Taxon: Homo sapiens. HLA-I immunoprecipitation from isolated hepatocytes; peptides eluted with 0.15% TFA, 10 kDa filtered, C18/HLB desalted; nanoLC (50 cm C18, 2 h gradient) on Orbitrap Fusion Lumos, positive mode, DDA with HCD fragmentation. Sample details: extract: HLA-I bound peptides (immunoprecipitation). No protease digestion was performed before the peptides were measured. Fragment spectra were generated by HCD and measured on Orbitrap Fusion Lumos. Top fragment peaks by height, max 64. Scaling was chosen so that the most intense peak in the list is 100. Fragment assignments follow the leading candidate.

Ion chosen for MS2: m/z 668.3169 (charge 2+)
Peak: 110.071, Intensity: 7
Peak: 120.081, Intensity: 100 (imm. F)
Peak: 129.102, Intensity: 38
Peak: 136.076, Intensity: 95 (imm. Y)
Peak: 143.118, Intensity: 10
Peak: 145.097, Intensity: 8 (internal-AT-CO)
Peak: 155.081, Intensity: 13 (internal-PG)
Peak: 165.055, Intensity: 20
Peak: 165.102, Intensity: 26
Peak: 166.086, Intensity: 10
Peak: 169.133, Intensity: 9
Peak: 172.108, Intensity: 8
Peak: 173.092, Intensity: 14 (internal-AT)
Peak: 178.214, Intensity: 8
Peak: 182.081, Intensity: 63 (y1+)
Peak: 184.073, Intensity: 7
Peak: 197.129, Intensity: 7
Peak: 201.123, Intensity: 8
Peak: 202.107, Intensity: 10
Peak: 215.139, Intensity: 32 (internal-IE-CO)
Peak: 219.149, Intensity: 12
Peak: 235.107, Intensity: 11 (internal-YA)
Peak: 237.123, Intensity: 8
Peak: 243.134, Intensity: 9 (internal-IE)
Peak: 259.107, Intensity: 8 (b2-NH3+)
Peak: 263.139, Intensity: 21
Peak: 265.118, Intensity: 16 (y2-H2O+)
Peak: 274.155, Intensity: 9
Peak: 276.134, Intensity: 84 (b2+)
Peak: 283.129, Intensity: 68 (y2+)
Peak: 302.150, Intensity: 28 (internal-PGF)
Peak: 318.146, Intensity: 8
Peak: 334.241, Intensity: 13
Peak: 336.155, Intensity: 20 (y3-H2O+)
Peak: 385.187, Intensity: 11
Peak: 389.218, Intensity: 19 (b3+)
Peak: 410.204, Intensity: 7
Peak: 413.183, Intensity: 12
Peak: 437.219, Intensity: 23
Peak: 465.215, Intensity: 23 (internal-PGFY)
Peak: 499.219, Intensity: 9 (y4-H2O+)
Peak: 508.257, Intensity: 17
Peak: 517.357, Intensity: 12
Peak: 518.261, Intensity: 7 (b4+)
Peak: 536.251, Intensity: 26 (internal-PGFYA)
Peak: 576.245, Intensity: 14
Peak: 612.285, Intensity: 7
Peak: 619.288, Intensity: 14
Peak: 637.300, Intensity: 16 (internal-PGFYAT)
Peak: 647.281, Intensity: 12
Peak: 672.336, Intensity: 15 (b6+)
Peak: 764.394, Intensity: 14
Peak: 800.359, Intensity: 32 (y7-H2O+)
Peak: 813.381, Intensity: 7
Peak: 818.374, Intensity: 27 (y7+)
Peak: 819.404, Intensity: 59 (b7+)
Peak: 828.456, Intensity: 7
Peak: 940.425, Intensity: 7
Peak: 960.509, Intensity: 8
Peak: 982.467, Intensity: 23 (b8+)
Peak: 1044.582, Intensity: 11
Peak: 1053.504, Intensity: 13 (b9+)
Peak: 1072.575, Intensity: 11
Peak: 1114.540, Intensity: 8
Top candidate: FQIEPGFYATY - 99%
PTMs: none
Formula: C66H86N12O18
Precursor mass error: +0.7 ppm
Share of listed intensity explained: 66%
Bond coverage: 8 of 10
Species: Homo sapiens